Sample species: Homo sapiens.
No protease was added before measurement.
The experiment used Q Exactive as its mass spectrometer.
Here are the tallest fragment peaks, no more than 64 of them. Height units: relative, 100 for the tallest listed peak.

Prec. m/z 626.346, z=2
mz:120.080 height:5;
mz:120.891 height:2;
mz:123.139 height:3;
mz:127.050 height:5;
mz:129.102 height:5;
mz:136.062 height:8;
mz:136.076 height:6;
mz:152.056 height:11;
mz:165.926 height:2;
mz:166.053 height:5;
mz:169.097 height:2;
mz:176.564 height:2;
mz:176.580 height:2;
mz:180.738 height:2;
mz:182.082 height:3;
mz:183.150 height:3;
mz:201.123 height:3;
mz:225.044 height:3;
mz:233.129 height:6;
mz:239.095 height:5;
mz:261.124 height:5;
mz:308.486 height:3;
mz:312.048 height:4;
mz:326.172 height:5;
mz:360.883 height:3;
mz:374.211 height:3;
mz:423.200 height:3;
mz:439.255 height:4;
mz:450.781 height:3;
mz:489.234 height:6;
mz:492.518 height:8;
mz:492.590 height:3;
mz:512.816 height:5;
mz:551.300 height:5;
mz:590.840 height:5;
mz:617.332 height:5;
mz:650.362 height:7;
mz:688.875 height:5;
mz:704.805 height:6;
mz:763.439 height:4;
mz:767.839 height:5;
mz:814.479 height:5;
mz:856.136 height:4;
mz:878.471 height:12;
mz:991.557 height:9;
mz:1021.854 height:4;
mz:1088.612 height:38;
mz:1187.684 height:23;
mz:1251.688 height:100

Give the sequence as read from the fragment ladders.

Neutral mass 1250.677 Da (precursor m/z 626.346, 2+).

The y series is read from the C-terminus and starts from water plus a proton (19.018):
y1 166.053: +147.035 = M(+15.99)
y3 423.200: +257.147 = tentatively E + K, or R + T, order unknown
y4 551.300: +128.100 = K
y5 650.362: +99.062 = V
y6 763.439: +113.077 = L/I
y7 878.471: +115.032 = D
y8 991.557: +113.086 = L/I
y9 1088.612: +97.055 = P
From the last y ion to the whole peptide (MH+): 163.07 = Y

Start at 1.007 (a proton) and follow the b series from the N-terminus:
b2 261.124: +260.117 = tentatively L/I + M(+15.99), or P + Y, order unknown
b3 374.211: +113.087 = L/I
b4 489.234: +115.023 = D

What the steps support is YPLDLVK[257.147 Da]M[Oxidation]; they leave the rest open. L = Leu or Ile.

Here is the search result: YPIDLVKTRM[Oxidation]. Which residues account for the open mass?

257.147: TR, 257.149 by calculation
Calculated mass 1250.669 Da; observed 1250.677 Da.

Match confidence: 99%
What each peak is:
m/z 1088.612: y9
m/z 878.471: y7
m/z 991.557: y8
m/z 650.362: y5
m/z 233.129: a2
m/z 136.076: immonium Y
m/z 489.234: b4
m/z 261.124: b2
m/z 814.479: y7-CH4SO
m/z 617.332: precursor-H2O^2
m/z 551.300: y4
m/z 166.053: y1
m/z 326.172: internal PID
m/z 763.439: y6
m/z 439.255: internal PIDL
m/z 374.211: b3
m/z 423.200: y3